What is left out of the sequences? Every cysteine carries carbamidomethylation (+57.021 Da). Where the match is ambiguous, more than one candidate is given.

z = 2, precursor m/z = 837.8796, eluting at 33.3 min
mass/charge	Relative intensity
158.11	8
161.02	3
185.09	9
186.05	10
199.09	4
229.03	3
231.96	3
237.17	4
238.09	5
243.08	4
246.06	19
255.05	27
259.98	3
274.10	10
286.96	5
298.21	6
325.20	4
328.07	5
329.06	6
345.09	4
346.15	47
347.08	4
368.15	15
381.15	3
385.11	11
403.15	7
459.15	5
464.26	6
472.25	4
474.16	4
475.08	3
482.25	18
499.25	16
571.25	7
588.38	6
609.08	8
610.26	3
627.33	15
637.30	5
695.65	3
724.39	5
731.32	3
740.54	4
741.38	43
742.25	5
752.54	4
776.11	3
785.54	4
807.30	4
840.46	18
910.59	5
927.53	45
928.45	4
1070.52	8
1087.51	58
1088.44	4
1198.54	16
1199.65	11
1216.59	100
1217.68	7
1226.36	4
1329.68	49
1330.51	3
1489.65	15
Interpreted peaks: 185.09 y1; 298.21 y2; 385.11 y3; 499.25 y4; 627.33 y5; 741.38 y6; 840.46 y7; 927.53 y8; 464.26 y8 2+; 1087.51 y9; 1216.59 y10; 1329.68 y11; 1489.65 y12; 186.05 b2; 346.15 b3; 459.15 b4; 588.38 b5; 368.15 y3-NH3; 482.25 y4-NH3; 724.39 y6-NH3; 1070.52 y9-NH3; 1198.54 y10-H2O; 328.07 b3-H2O; 329.06 b3-NH3; 571.25 b5-NH3; 731.32 b6-NH3; 158.11 a2; 807.30 a7; 742.25 y6 13C; 928.45 y8 13C; 1088.44 y9 13C; 1199.65 y10-H2O 13C; 1217.68 y10 13C; 1330.51 y11 13C
Proposed peptides:
- NACIECSVNQNSIR(+10.01) (confident, 99%)
PTMs: a heavy SILAC label on R14; Calculated mass: 1673.7489 Da; Precursor error: -2.5 ppm; Backbone bonds with an ion: 12 of 13; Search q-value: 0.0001; Species: Homo sapiens; Residues whose order the peaks leave open: N1-A2

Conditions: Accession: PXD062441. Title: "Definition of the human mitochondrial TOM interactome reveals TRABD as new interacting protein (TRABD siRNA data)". This one is from Homo sapiens. Conditions of this sample: strain: HEK293 Flp-In T-REx; material: whole cell lysate; medium: SILAC DMEM high glucose with 10% dialyzed FBS; time: 72 h after siRNA transfection; silac mix: TRABD siRNA versus non-targeting siRNA. The protease here was trypsin. Fragmentation: HCD; instrument: Orbitrap Ascend. Expect fragment mass errors of up to 0.5 m/z.